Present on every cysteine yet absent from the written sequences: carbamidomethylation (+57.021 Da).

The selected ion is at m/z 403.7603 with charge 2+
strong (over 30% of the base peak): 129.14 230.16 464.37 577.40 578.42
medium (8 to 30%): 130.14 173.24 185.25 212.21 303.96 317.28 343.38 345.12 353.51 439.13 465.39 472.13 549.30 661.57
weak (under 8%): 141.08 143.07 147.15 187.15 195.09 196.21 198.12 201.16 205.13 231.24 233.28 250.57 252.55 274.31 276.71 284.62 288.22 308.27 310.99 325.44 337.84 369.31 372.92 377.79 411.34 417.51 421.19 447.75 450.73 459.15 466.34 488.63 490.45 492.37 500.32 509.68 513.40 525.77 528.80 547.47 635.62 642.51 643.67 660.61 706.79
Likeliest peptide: TKIFGLK
Reliability: confident, 99%
Close rivals: none in contention
Molecular formula: C39H67N9O9
Calculated mass: 805.5062 Da
Error: -0.2 ppm
Backbone bonds with an ion: 6 of 6
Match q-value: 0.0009
Order not fixed by the main ion series: none
Peak annotations: 129.14 [y1-H2O] | 147.15 [y1] | 212.21 [b2-H2O] | 230.16 [b2] | 317.28 [y3] | 325.44 [b3-H2O] | 343.38 [b3] | 353.51 [y6^2+] | 464.37 [y4] | 465.39 [y4 iso1] | 490.45 [b4] | 547.47 [b5] | 577.40 [y5] | 578.42 [y5 iso1] | 642.51 [b6-H2O] | 660.61 [b6]

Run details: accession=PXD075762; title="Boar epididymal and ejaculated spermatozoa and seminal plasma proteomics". Sample species: Sus scrofa domesticus. Recorded for this sample: strain: Pietrain; material: ejaculated spermatozoa; health: mature fertile; fraction: gel band 16; extract: SDS extraction, SDS-PAGE in-gel tryptic digest. Cleaved with trypsin. Run on LTQ Orbitrap Velos, fragmented with CID. Expect fragment mass errors of up to 0.5 m/z.